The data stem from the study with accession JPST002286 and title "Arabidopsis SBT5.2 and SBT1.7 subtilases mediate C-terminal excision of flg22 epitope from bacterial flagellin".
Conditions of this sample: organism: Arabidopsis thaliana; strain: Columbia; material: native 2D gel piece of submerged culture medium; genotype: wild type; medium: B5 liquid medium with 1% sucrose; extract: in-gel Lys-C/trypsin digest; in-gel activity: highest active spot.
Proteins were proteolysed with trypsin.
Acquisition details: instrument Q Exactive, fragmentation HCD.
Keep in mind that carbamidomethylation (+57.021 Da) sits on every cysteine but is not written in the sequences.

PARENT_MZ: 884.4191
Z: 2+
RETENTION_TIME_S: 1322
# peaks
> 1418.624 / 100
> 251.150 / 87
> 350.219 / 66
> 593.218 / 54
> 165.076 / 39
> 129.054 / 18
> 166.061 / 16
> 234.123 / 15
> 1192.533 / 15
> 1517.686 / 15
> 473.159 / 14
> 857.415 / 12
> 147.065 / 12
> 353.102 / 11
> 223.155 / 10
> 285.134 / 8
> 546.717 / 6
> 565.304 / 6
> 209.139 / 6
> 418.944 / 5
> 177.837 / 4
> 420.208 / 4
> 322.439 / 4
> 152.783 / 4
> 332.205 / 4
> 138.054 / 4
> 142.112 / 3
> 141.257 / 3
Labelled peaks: 565.304 = y4, 857.415 = y6 +YE, 1192.533 = y9 +GYD, 1418.624 = y11 +PE, 1517.686 = y12 +V, 251.150 = b2 +IH, 350.219 = b3 +V, 332.205 = b3-H2O, 223.155 = a2
Rank 1: IHVPEGYDYELYNR
Conf.: 0.90
Molecular formula: C81H114N20O25 | Theoretical neutral mass: 1766.8264 Da | Mass error: -1.6 ppm | Share of listed intensity explained: 58% | Bonds covered: 5 of 13 | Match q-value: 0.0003 | Protein match: UDP-arabinopyranose mutase 2 (RGP2, Q9LFW1) | Protein positions: 59-72 | Order not shown by the fragments: I1-H2, P4-E5, G6-D8, Y9-E10, L11-R14